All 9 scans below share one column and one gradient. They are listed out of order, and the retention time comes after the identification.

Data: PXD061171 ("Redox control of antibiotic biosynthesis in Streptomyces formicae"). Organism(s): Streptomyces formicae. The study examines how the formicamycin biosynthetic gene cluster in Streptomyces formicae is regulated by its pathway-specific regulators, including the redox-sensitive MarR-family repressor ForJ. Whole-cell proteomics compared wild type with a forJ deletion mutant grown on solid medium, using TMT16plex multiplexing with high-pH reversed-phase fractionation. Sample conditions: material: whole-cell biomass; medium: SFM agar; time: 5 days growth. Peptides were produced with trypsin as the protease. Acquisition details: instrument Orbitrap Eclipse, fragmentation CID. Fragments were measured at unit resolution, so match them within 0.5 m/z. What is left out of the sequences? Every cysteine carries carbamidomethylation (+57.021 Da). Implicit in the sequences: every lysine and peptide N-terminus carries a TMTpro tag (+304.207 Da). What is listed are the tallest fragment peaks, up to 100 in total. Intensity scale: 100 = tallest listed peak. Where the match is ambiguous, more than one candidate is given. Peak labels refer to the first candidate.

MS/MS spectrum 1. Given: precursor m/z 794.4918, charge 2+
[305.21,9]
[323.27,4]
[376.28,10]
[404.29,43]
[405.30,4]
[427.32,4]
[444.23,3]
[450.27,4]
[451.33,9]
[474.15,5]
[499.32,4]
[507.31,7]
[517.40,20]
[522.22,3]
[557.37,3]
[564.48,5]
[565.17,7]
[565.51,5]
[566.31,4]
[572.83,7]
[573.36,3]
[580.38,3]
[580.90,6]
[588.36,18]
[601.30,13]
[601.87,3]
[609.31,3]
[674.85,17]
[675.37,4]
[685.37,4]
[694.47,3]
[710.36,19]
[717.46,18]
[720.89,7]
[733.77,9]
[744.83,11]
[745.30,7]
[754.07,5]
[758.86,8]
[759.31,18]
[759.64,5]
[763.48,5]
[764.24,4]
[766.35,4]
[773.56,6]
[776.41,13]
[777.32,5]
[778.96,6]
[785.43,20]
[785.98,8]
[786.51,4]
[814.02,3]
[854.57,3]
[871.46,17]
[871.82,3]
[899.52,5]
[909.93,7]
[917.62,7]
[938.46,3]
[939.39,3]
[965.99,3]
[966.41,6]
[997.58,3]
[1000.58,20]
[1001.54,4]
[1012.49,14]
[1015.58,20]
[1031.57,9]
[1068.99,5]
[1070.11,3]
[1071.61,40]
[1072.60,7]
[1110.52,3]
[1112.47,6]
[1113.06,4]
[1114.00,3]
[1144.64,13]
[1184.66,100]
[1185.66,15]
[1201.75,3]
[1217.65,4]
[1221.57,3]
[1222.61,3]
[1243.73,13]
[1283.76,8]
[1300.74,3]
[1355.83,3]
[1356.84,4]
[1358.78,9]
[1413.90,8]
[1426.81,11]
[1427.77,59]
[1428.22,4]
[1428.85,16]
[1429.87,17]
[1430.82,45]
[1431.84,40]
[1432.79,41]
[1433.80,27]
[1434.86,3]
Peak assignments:
  376.28 a1
  404.29 b1
  405.30 b1 iso1
  444.23 y4
  499.32 b2-H2O
  517.40 b2
  557.37 y5
  588.36 b3
  717.46 b4
  776.41 a5
  785.43 parent-H2O^2
  854.57 y8-NH3
  871.46 y8
  899.52 b6-H2O
  917.62 b6
  1000.58 y9
  1001.54 y9 iso1
  1031.57 b7
  1071.61 y10
  1072.60 y10 iso1
  1144.64 b8
  1184.66 y11
  1185.66 y11 iso1
  1243.73 b9
  1283.76 b10-NH3
  1300.74 b10
  1413.90 b11
Possible peptides:
  VIAESLNIVGLR | high, 99%
RT (min): 94.0

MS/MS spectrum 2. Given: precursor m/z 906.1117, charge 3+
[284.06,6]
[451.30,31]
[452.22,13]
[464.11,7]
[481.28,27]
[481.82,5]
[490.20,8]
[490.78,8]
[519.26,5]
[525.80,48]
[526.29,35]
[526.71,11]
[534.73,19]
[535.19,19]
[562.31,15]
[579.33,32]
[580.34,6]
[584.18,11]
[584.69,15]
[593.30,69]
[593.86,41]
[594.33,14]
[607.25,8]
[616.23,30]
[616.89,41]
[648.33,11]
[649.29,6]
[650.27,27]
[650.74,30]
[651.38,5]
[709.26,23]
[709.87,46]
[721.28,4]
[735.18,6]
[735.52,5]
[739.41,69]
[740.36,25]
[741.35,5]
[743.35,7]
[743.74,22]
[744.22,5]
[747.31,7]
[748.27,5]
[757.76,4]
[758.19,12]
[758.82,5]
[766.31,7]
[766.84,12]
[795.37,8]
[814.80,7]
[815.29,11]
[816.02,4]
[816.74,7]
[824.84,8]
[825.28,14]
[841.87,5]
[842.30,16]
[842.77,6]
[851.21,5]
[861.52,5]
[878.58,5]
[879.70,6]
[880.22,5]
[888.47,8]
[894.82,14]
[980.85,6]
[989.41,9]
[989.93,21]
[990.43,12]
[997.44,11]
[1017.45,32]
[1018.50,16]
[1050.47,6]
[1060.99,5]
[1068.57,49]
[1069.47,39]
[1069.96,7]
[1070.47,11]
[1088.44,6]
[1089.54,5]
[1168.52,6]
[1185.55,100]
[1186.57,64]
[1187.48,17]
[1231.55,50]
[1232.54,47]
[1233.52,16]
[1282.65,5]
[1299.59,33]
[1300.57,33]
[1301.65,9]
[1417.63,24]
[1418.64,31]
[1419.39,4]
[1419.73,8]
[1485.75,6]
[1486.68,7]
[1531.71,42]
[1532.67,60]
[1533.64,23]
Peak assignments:
  451.30 y1
  519.26 b2
  534.73 b7^2
  562.31 y2-NH3
  579.33 y2
  580.34 y2 iso1
  593.30 y7^2
  607.25 b8-H2O^2
  616.23 b8^2
  648.33 b3
  649.29 b3 iso1
  650.74 y8^2
  709.26 b9^2
  721.28 y3-H2O
  739.41 y3
  740.36 y3 iso1
  743.74 y9^2
  766.84 b10^2
  795.37 b4
  815.29 b11^2
  825.28 y10^2
  989.93 b14^2
  997.44 b6
  1017.45 y5
  1018.50 y5 iso1
  1050.47 b7-H2O
  1068.57 b7
  1088.44 y6
  1168.52 y7-NH3
  1185.55 y7
  1186.57 y7 iso1
  1231.55 b8
  1232.54 b8 iso1
  1299.59 y8
  1300.57 y8 iso1
  1417.63 b9
  1485.75 y9
  1531.71 b10
Possible peptides:
  DVEFTTAYWNPADYCQK | high, 99%
RT (min): 85.4

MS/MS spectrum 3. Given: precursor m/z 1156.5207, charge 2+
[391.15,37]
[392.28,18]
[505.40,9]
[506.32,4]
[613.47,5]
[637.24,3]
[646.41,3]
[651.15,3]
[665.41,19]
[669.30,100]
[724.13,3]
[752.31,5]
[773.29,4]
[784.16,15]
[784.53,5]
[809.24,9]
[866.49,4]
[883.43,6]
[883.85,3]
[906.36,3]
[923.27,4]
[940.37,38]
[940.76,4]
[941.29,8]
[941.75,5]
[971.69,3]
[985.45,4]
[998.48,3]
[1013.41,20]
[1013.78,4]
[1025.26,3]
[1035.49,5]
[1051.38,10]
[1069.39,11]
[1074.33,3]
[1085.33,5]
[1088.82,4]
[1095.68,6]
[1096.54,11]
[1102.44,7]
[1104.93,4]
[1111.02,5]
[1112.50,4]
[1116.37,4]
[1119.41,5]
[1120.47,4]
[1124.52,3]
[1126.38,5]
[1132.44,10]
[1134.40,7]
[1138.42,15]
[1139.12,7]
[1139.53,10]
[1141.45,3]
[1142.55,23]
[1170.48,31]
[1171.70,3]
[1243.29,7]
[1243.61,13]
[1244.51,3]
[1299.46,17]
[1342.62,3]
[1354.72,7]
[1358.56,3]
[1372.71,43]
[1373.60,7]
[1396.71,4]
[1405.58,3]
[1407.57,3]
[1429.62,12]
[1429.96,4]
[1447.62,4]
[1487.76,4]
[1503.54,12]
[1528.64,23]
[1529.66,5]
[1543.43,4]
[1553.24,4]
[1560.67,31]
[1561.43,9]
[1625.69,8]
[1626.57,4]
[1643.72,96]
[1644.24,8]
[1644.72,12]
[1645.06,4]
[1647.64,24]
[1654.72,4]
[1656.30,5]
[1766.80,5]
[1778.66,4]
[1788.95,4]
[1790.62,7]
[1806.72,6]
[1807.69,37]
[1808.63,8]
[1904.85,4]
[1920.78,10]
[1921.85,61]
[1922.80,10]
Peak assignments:
  391.15 y3
  505.40 b2
  637.24 a3
  651.15 y5-H2O
  665.41 b3
  669.30 y5
  784.16 y6
  809.24 b5
  866.49 b6
  883.43 y7
  923.27 y8-NH3
  940.37 y8
  985.45 a7
  1013.41 b7
  1051.38 y9-H2O
  1069.39 y9
  1124.52 b8-H2O
  1142.55 b8
  1170.48 y10
  1243.61 b9
  1244.51 b9 iso1
  1299.46 y11
  1354.72 b10-H2O
  1372.71 b10
  1373.60 b10 iso1
  1429.62 b11
  1503.54 y13
  1528.64 b12
  1529.66 b12 iso1
  1560.67 y14
  1625.69 b13-H2O
  1626.57 b13-H2O iso1
  1643.72 b13
  1647.64 y15
  1790.62 y16-NH3
  1806.72 b14
  1807.69 y16
  1808.63 y16 iso1
  1920.78 y17
  1921.85 b15
  1922.80 b15 iso1
Possible peptides:
  SICSGGFETEGVDYDSER | high, 99%
RT (min): 60.9

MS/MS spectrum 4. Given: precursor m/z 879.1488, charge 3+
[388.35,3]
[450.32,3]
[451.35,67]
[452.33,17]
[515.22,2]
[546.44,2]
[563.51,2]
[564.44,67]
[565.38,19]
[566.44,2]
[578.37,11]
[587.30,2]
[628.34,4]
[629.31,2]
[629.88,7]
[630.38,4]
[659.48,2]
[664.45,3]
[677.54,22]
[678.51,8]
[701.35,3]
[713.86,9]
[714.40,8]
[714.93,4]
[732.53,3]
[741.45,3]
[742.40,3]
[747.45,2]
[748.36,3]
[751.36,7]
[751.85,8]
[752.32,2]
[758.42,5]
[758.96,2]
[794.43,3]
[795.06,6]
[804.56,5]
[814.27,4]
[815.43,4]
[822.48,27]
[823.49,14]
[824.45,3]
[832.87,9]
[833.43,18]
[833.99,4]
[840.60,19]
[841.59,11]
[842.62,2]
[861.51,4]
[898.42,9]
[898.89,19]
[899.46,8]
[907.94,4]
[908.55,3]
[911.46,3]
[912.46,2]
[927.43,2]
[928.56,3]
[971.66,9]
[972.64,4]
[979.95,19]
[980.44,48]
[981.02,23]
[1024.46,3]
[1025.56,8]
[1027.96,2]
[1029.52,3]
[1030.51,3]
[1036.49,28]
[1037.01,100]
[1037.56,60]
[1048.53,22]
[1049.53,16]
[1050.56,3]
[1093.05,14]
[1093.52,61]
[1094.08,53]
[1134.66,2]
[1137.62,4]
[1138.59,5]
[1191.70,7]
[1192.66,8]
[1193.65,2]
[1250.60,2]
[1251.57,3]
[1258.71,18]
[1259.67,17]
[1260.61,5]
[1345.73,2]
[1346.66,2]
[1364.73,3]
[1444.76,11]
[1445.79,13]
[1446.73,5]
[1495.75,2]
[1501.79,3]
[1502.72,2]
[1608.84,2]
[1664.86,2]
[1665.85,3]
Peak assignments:
  451.35 y1
  452.33 y1 iso1
  546.44 y2-H2O
  564.44 y2
  565.38 y2 iso1
  578.37 b3
  629.88 b9^2
  659.48 y3-H2O
  677.54 y3
  678.51 y3 iso1
  713.86 b11-H2O^2
  804.56 b5-H2O
  822.48 b5
  823.49 b5 iso1
  832.87 b13^2
  840.60 y4
  841.59 y4 iso1
  898.42 b14^2
  971.66 y5
  972.64 y5 iso1
  980.44 b15^2
  981.02 y14^2
  1029.52 y15^2
  1037.01 b16^2
  1048.53 b7
  1049.53 b7 iso1
  1093.52 b17^2
  1094.08 y16^2
  1134.66 y6
  1191.70 y7
  1258.71 b9
  1259.67 b9 iso1
  1345.73 b10
  1346.66 b10 iso1
  1444.76 b11
  1501.79 b12
  1502.72 b12 iso1
  1664.86 b13
Possible peptides:
  SGEPFPEPISVGYMYILK | high, 99%
RT (min): 103.1

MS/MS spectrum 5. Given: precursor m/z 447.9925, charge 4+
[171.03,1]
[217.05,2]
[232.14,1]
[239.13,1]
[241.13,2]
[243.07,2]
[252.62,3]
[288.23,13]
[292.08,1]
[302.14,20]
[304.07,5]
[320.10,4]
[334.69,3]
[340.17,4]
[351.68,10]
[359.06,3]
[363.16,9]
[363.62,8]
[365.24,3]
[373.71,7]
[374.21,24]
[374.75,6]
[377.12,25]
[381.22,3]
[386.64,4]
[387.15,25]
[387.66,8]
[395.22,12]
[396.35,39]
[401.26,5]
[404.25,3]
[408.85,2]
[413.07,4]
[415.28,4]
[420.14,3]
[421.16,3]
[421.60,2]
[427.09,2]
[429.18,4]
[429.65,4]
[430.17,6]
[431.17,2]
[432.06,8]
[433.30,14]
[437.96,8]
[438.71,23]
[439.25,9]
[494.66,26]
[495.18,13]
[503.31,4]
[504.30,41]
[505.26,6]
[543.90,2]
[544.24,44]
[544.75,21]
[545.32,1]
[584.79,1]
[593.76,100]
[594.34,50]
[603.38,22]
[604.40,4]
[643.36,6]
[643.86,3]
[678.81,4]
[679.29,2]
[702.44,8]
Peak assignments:
  396.35 y10^3
  433.30 b1
  494.66 y8^2
  504.30 b2
  505.26 b2 iso1
  544.24 y9^2
  593.76 y10^2
  603.38 b3
  604.40 b3 iso1
  643.36 y11^2
  678.81 y12^2
  702.44 b4
Possible peptides:
  QAVVVFDHGYHGR | high, 98%
RT (min): 54.2

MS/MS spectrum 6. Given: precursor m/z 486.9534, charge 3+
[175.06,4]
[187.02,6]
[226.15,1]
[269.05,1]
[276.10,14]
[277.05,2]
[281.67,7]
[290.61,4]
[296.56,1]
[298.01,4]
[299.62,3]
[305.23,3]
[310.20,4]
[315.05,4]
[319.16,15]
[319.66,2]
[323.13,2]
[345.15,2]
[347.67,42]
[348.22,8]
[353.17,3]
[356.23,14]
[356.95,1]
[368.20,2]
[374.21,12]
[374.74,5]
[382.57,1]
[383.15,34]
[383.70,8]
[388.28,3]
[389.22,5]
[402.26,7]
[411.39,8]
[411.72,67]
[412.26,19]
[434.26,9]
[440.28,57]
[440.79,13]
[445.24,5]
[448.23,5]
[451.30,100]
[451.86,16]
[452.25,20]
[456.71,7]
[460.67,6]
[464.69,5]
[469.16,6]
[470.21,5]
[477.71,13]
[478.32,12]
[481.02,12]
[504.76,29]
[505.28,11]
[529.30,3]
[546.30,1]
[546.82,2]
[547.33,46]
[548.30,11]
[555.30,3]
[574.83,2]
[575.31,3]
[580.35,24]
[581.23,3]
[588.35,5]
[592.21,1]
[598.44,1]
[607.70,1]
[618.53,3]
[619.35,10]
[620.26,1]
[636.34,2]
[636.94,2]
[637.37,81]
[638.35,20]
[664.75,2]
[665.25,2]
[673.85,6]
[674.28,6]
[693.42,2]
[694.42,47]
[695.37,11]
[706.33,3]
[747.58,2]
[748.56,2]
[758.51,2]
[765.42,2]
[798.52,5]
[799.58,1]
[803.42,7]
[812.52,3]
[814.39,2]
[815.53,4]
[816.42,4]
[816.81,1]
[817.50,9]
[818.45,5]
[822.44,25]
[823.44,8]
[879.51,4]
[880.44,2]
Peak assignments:
  319.16 y3^2
  347.67 b3^2
  374.21 y4-H2O^2
  383.15 y4^2
  411.72 b4^2
  434.26 b1
  440.28 b5^2
  451.30 y1
  456.71 y5^2
  481.02 parent-H2O^3
  529.30 b2-H2O
  547.33 b2
  548.30 b2 iso1
  580.35 y2
  581.23 y2 iso1
  619.35 y3-H2O
  620.26 y3-H2O iso1
  637.37 y3
  638.35 y3 iso1
  694.42 b3
  695.37 b3 iso1
  765.42 y4
  822.44 b4
  823.44 b4 iso1
  879.51 b5
  880.44 b5 iso1
Possible peptides:
  EIFQGEK | high, 99%
RT (min): 63.5

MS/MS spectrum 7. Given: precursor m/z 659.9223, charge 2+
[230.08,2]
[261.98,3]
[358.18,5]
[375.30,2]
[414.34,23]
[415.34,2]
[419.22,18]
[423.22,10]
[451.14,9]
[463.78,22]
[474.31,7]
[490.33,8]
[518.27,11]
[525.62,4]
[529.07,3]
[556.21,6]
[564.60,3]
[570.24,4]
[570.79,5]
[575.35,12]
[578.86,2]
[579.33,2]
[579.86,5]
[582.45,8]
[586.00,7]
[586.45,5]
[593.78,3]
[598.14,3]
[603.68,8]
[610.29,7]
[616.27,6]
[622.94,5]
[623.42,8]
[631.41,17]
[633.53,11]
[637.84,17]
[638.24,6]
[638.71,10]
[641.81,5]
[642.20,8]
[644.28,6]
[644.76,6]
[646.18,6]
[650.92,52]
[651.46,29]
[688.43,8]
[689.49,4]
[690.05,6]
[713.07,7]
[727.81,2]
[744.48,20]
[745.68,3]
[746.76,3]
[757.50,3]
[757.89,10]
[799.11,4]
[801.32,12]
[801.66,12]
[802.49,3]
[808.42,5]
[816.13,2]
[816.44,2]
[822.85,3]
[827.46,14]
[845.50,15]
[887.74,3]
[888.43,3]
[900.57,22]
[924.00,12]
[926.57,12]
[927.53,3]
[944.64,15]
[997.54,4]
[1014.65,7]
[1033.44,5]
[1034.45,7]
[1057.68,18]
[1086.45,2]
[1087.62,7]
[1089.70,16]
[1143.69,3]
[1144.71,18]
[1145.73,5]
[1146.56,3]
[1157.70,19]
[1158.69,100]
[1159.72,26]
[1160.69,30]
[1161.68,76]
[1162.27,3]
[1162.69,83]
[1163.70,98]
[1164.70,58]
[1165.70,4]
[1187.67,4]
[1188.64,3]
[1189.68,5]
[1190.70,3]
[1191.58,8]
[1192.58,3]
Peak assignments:
  358.18 y3-NH3
  375.30 y3
  419.22 b1
  474.31 y4
  490.33 a2
  518.27 b2
  575.35 y5
  631.41 b3
  650.92 parent-H2O^2
  688.43 y6
  689.49 y6 iso1
  744.48 b4
  827.46 b5-H2O
  845.50 b5
  900.57 y8
  926.57 b6-H2O
  944.64 b6
  1057.68 b7
  1144.71 b8
  1145.73 b8 iso1
Possible peptides:
  NVLLTVLSR | high, 99%
RT (min): 91.8

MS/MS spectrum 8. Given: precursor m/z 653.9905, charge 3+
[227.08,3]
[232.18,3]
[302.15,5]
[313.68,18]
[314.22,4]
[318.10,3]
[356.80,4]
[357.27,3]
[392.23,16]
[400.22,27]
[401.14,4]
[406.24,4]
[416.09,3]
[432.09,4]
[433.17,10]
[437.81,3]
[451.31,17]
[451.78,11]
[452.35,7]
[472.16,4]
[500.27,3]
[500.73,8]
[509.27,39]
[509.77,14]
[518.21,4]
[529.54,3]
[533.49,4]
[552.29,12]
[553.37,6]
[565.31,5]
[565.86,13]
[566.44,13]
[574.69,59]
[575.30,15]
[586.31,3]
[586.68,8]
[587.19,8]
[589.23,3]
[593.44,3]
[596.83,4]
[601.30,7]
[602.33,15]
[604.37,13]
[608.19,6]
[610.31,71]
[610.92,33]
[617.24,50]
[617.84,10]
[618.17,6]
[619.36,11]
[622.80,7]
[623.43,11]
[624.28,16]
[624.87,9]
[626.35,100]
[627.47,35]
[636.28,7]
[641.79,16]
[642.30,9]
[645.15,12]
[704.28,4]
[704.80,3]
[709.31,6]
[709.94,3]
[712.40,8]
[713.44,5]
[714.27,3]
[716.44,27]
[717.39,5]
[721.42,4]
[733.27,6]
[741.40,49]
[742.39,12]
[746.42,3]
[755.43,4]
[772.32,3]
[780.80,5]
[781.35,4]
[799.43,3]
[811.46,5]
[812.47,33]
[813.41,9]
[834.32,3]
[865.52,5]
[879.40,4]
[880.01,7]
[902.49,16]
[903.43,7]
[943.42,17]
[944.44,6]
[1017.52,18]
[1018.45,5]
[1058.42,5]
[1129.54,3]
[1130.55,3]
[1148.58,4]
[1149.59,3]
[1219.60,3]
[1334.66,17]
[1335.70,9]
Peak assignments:
  232.18 y2
  313.68 y6^2
  392.23 b1
  400.22 y4
  401.14 y4 iso1
  451.78 b5^2
  509.27 b6^2
  565.86 b7-H2O^2
  574.69 b7^2
  602.33 b3
  610.31 b8^2
  622.80 y11^2
  626.35 y6
  627.47 y6 iso1
  716.44 b4
  717.39 b4 iso1
  741.40 y7
  742.39 y7 iso1
  812.47 y8
  813.41 y8 iso1
  902.49 b5
  903.43 b5 iso1
  943.42 y9
  944.44 y9 iso1
  1017.52 b6
  1018.45 b6 iso1
  1058.42 y10
  1130.55 b7-H2O
  1148.58 b7
  1149.59 b7 iso1
  1219.60 b8
  1334.66 b9
  1335.70 b9 iso1
Possible peptides:
  SPLNWDMADPEPAGR | high, 99%
RT (min): 77.4

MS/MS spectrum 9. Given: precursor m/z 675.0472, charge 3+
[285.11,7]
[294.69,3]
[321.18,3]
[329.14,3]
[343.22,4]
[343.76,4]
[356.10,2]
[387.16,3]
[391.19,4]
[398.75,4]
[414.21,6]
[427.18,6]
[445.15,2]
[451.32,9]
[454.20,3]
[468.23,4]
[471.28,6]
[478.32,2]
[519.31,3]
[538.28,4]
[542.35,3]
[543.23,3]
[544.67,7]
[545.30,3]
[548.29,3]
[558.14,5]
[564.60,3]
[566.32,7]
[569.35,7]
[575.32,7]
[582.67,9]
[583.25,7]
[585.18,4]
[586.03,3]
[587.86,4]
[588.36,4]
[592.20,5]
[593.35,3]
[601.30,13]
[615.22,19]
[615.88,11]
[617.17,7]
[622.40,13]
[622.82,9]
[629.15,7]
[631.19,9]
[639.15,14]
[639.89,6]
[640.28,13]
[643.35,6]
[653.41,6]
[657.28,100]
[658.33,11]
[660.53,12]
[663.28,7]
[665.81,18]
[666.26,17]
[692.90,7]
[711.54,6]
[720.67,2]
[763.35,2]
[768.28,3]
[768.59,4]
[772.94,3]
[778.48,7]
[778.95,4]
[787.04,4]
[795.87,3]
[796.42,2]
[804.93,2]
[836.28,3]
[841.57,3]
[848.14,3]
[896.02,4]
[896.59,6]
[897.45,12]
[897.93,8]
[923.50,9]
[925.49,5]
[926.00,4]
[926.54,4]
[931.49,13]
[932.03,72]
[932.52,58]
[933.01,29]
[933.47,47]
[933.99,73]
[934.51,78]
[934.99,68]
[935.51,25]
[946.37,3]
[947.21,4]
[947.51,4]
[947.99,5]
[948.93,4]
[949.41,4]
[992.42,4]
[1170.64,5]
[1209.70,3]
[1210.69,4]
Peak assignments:
  451.32 y1
  468.23 b1
  569.35 b2
  657.28 b9^2
  711.54 y3
  768.59 y4
  932.52 b5-H2O
  1170.64 y8
Possible peptides:
  YTQRPFSAGPYK | high, 99%
RT (min): 61.5